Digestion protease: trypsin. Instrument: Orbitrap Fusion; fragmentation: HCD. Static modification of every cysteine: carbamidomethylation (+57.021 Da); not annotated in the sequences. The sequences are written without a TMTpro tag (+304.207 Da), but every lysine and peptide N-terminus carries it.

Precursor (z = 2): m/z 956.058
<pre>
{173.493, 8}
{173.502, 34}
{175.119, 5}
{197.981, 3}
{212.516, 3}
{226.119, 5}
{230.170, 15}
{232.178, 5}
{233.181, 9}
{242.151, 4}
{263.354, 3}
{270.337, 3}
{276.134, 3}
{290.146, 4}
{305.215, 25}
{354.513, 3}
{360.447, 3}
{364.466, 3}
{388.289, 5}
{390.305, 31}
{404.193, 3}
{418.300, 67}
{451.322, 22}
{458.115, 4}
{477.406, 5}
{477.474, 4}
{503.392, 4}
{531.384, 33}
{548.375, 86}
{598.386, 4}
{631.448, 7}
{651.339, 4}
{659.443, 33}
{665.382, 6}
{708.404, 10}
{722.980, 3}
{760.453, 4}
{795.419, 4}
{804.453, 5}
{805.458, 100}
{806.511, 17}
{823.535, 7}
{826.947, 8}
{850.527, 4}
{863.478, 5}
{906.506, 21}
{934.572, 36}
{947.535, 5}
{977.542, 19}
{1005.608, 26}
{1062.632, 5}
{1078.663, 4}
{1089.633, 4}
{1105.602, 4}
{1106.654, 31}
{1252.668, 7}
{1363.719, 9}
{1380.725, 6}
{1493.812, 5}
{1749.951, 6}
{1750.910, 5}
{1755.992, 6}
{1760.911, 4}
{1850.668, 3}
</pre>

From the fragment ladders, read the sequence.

The precursor ion (m/z 956.058, charge 2+) has a neutral mass of 1910.101 Da.

The y series is read from the C-terminus and starts from water plus a proton (19.018):
y1 451.322: +432.304 = K(+304.21)
y2 548.375: +97.053 = P
y3 708.404: +160.029 = C(+57.02)
y4 805.458: +97.054 = P
y5 906.506: +101.048 = T
y6 977.542: +71.036 = A
y7 1105.602: +128.060 = Q
y8 1252.668: +147.066 = F
y9 1380.725: +128.057 = Q
y10 1493.812: +113.087 = L/I
Step from the final y ion to the whole peptide (MH+): 417.30 = L/I with the terminal +304.21

b series, N-terminal end first, starting from the mass of a proton (1.007):
b1 418.300: +417.293 = L/I with the terminal +304.21
b2 531.384: +113.084 = L/I
b3 659.443: +128.059 = Q
b4 806.511: +147.068 = F
b5 934.572: +128.061 = Q
b6 1005.608: +71.036 = A
b7 1106.654: +101.046 = T

IIQFQATPCPK matches; calculated mass 1910.094 Da. These steps cannot tell L from I.

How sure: 99%
What each peak is: 805.46 y4, 548.38 y2, 418.30 b1, 934.57 b5, 659.44 b3, 531.38 b2, 1106.65 b7, 390.31 a1, 1005.61 b6, 305.22 cleaved tag, 451.32 y1, 906.51 y5, 977.54 y6, 806.51 b4, 708.40 y3, 1252.67 y8, 631.45 a3, 1380.73 y9, 947.54 prec-17^2, 1493.81 y10, 1078.66 a7, 1105.60 y7, 503.39 a2, 1089.63 b7-17, 242.15 internal IQ, 404.19 internal QFQ, 276.13 internal QF